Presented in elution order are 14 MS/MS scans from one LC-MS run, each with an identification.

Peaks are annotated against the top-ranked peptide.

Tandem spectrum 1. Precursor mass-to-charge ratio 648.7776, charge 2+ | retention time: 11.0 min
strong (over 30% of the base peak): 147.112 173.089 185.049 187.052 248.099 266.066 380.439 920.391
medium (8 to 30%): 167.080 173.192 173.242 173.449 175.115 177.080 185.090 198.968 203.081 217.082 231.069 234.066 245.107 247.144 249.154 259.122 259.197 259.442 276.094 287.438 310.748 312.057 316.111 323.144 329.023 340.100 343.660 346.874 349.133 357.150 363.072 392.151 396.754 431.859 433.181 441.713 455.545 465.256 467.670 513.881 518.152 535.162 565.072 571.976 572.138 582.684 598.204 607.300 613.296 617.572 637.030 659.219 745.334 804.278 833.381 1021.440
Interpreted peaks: 248.099: a2; 920.391: y8; 349.133: a3; 833.381: y7; 1021.440: y9; 276.094: b2; 175.115: y1
Match: TC[+71.0371]TSDASTHFR
Probability correct: 90%
Other contenders: nothing close

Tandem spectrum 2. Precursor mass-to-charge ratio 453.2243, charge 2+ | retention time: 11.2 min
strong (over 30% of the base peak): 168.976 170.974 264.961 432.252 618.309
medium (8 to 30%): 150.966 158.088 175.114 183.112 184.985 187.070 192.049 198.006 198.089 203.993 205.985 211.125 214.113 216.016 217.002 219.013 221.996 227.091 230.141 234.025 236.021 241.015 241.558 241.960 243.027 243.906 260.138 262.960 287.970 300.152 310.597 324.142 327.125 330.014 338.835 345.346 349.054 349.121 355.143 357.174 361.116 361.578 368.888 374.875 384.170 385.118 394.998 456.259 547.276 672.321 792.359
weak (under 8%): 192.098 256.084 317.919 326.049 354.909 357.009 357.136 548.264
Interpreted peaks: 618.309: y6; 432.252: y4; 792.359: y7; 175.114: y1; 547.276: y5; 158.088: y1-NH3; 260.138: a2
Match: LC[+71.0371]ADASVR
Probability correct: 90%
Other contenders: nothing close

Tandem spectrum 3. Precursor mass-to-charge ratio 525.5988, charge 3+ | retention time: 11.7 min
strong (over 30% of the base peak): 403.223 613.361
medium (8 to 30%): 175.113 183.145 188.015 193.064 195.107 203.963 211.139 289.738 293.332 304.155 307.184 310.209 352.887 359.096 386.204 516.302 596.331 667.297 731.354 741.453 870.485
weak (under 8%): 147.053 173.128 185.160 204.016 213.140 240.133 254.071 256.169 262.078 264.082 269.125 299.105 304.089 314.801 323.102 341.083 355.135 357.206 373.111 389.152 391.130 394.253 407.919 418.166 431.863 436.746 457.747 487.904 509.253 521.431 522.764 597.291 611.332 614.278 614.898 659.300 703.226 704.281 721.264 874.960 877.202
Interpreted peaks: 613.361: y5; 403.223: y3; 183.145: int PI-CO; 175.113: y1; 741.453: y6; 516.302: y4; 870.485: y7; 211.139: int PI; 310.209: int PIV; 667.297: y10 2+; 304.155: y2; 731.354: y11 2+; 596.331: y5-NH3; 307.184: y5 2+; 386.204: y3-NH3; 522.764: y8 2+; 357.206: b3; 418.166: int KDC[+71.0371]; 304.089: int C[+71.0371]E; 487.904: y11 3+
Match: IKDC[+71.0371]C[+71.0371]EKPIVER
Probability correct: 90%
Other contenders: nothing close
Protein's organism: Gallus gallus

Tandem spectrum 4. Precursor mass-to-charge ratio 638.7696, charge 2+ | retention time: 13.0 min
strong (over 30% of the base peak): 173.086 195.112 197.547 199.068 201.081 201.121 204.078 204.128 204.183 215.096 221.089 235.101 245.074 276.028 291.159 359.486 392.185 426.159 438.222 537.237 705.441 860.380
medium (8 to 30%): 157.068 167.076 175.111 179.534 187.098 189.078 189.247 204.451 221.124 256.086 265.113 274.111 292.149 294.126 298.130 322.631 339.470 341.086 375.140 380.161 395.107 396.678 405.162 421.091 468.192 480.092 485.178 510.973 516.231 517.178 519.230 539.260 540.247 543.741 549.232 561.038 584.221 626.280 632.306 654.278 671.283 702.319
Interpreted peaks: 173.086: a2; 392.185: y3; 201.121: y2-NH3; 860.380: y7; 201.081: b2; 702.319: y5; 539.260: y4
Match: AEDTGTYFC[+71.0371]AK
Probability correct: 90%
Other contenders: nothing close
Protein's organism: Gallus gallus

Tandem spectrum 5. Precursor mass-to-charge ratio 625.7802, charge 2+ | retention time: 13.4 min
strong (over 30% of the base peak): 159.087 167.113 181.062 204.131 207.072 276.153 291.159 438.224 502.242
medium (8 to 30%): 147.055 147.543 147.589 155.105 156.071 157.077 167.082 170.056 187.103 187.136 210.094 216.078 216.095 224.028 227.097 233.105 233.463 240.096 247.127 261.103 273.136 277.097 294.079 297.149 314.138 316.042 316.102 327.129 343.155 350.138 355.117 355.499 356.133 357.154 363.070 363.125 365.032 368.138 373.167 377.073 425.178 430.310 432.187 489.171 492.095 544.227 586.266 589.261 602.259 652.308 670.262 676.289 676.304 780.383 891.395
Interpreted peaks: 159.087: a1; 502.242: y4; 276.153: y2; 676.304: y6; 589.261: y5
Match: WC[+71.0371]TISSPEEK
Probability correct: 90%
Other contenders: nothing close

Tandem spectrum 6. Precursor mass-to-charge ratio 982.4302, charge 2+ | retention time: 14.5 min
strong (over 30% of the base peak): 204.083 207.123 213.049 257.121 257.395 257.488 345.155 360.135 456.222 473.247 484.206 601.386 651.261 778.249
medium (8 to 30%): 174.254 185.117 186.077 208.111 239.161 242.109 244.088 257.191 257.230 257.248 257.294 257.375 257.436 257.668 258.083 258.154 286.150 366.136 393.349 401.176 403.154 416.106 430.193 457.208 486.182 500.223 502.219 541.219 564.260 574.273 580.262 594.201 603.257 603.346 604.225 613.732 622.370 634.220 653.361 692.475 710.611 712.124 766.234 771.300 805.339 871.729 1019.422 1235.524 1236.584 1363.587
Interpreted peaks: 473.247: y5; 484.206: b4-H2O; 456.222: y5-NH3; 286.150: b2; 574.273: y6; 805.339: y8; 401.176: b3; 1363.587: y13; 258.154: a2; 502.219: b4
Match: VWDTVENSDIGC[+71.0371]TPGSGR
Probability correct: 90%
Other contenders: nothing close

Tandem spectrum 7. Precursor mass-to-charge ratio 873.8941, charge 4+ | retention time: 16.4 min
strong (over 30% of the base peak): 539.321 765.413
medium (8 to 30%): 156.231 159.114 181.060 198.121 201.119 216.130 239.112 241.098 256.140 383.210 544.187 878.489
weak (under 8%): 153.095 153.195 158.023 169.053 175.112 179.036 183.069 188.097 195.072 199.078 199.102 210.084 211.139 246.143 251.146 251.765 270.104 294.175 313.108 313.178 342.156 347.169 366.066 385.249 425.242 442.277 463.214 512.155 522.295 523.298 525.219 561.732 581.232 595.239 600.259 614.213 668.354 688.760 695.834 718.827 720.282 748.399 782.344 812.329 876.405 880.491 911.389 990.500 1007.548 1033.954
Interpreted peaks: 765.413: y7; 539.321: y5; 878.489: y8; 216.130: b2; 383.210: y7 2+; 198.121: b2-H2O; 175.112: y1; 911.389: b16-NH3 2+; 442.277: y4; 748.399: y7-NH3; 668.354: y6; 199.102: b2-NH3; 522.295: y5-NH3; 211.139: int IP; 525.219: int C[+71.0371]NHV; 1007.548: y9; 313.178: b3; 876.405: b15 2+; 385.249: y3; 990.500: y9-NH3; 425.242: y4-NH3; 1033.954: b18 2+; 782.344: b7-NH3; 718.827: b12 2+
Match: SKPWGENIC[+71.0371]NHVEDASVEC[+71.0371]SGTEIPEPGPLR
Probability correct: 90%
Other contenders: nothing close

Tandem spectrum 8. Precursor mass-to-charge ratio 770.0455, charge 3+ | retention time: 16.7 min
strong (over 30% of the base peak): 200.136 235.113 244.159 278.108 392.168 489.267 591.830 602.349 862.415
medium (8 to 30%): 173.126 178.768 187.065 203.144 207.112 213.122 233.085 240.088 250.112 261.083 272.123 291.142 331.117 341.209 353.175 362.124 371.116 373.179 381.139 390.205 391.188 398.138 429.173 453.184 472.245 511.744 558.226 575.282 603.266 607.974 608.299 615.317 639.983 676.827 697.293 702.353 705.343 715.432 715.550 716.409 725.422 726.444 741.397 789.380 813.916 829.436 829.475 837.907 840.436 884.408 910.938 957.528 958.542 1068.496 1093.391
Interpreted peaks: 278.108: b2; 244.159: y2; 862.415: y16 2+; 391.188: b3; 639.983: y18 3+; 910.938: y17 2+; 261.083: b2-NH3; 250.112: a2; 373.179: b3-H2O; 353.175: int PPSA; 702.353: y6
Match: YNIPPPPSAGTFNLHVETEPK
Probability correct: 90%
Other contenders: nothing close
Monoisotopic mass: 2307.1535 Da
Error: -16.8 ppm
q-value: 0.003

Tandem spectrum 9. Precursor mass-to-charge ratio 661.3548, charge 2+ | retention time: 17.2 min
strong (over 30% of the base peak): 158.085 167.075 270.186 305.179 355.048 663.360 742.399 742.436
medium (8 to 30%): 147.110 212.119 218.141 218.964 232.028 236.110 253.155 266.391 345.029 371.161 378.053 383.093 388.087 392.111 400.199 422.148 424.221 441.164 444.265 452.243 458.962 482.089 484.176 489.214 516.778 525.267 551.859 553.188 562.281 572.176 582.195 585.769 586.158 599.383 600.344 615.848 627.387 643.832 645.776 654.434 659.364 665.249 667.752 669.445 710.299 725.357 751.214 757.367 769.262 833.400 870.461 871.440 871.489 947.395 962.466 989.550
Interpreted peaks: 305.179: y3; 742.436: b6; 270.186: b2; 870.461: b7; 452.243: y4; 627.387: b5; 253.155: b2-NH3; 562.281: y5-H2O; 218.141: y2; 147.110: y1
Match: IRPFLDQFSAK
Probability correct: 90%
Other contenders: nothing close
Monoisotopic mass: 1320.7190 Da
Error: -18.1 ppm
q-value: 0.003
Protein's organism: Gallus gallus

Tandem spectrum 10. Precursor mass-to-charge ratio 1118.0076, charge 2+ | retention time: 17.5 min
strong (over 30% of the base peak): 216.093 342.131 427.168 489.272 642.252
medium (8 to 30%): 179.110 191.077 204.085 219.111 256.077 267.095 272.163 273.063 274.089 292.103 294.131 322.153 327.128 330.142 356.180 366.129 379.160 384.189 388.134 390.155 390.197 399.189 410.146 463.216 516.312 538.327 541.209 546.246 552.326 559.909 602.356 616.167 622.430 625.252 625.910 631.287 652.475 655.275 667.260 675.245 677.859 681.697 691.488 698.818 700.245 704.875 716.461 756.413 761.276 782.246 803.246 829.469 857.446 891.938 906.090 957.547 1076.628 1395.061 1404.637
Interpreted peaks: 489.272: y4; 642.252: b6; 427.168: b4; 625.252: b6-NH3; 541.209: b5; 602.356: y5; 390.197: y3; 957.547: y9; 356.180: int GANL; 410.146: b4-NH3; 829.469: y7
Match: [-17.0265]-QSDINTC[+71.0371]FGEEGANLIVQSR
Probability correct: 90%
Other contenders: nothing close
Protein's organism: Gallus gallus

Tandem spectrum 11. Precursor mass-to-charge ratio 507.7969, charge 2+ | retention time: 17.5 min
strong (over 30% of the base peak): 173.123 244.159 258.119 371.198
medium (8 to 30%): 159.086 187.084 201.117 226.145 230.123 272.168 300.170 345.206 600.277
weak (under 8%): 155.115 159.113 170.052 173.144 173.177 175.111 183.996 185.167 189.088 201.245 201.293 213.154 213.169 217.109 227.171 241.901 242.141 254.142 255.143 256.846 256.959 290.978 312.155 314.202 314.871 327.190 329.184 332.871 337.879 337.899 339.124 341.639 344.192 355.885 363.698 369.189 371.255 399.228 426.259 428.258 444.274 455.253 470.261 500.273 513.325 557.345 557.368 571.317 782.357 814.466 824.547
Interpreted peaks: 173.123: a2; 244.159: y2; 258.119: int AW; 371.198: int AWL; 345.206: y3; 300.170: int WL; 201.117: b2; 272.168: b3; 230.123: int AW-CO; 314.202: int LVT; 814.466: y7; 327.190: y3-H2O; 557.368: y5; 213.154: int LV; 444.274: y4; 571.317: b5; 470.261: int VAWL; 399.228: y7-NH3 2+; 363.698: y6-NH3 2+; 500.273: int WLVT; 426.259: y4-H2O; 254.142: b3-H2O
Match: TVAWLVTPK
Probability correct: 90%
Other contenders: nothing close
Monoisotopic mass: 1013.5910 Da
Error: -11.5 ppm
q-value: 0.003

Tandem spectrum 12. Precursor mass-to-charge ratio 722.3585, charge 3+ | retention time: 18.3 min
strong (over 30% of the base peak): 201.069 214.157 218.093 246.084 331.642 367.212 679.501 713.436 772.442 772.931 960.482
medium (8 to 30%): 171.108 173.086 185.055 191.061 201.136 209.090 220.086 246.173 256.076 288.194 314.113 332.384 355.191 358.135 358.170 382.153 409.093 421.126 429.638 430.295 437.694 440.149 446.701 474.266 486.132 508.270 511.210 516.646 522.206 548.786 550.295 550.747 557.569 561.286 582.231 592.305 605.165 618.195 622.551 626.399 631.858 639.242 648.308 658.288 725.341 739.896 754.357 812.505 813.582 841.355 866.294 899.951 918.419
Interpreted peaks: 246.084: b2; 960.482: b17 2+; 218.093: a2; 713.436: y7; 772.442: y14 2+; 772.931: y14 2+ isotope; 430.295: y4; 812.505: y8; 626.399: y6; 246.173: y2; 605.165: b5-NH3
Match: AC[+71.0371]DNFSPIRDYVSPVAIVK
Probability correct: 90%
Other contenders: nothing close
Protein's organism: Gallus gallus

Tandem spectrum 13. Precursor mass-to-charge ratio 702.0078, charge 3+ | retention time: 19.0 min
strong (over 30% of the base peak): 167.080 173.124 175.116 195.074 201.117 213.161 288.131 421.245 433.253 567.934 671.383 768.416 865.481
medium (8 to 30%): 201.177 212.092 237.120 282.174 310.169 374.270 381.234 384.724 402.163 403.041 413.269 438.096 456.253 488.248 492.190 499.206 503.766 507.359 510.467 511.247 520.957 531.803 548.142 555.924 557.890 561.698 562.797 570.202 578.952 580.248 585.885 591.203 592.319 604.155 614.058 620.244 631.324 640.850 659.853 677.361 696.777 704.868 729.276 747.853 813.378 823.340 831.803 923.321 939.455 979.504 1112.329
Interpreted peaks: 421.245: y3; 173.124: a2; 865.481: y7; 201.117: b2; 433.253: y7 2+; 768.416: y6; 175.116: y1; 671.383: y5; 282.174: b3-H2O; 384.724: y6 2+; 979.504: y8; 592.319: y10 2+
Match: LSVTC[+71.0371]M[+15.9949]AQGFNPPHLFVR
Probability correct: 90%
Other contenders: nothing close

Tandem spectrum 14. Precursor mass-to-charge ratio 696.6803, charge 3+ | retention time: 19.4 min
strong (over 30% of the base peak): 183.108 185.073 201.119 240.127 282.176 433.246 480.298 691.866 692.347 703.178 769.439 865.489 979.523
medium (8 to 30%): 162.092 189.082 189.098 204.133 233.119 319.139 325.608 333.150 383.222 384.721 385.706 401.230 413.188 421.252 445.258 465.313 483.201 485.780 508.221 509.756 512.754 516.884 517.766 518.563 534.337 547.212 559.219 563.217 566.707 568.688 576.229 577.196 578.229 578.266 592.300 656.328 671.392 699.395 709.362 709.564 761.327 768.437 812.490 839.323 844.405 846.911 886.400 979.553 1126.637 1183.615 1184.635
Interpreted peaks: 201.119: b2; 865.489: y7; 433.246: y7 2+; 691.866: y12 2+; 183.108: b2-H2O; 282.176: b3-H2O; 421.252: y3; 768.437: y6; 656.328: y11 2+; 384.721: y6 2+; 1184.635: y10 isotope; 534.337: y4; 979.553: y8; 319.139: int GFN; 886.400: y15-NH3 2+; 333.150: int QGF; 671.392: y5; 844.405: y14 2+; 1183.615: y10; 401.230: b4; 1126.637: y9; 592.300: y10 2+; 383.222: b4-H2O
Match: LSVTC[+71.0371]MAQGFNPPHLFVR
Probability correct: 90%
Other contenders: nothing close

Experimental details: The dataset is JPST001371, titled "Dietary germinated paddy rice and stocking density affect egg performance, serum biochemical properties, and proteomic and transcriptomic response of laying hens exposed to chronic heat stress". The origin of the sample is Gallus gallus. Laying hens under chronic cyclic heat stress were raised at low or high stocking density and fed diets with 0, 74 or 148 g/kg germinated paddy rice in a 2 × 3 factorial design. Serum was sampled at 0, 7 and 14 weeks and analysed by shotgun proteomics to find proteins responding to density and diet. Digestion: trypsin.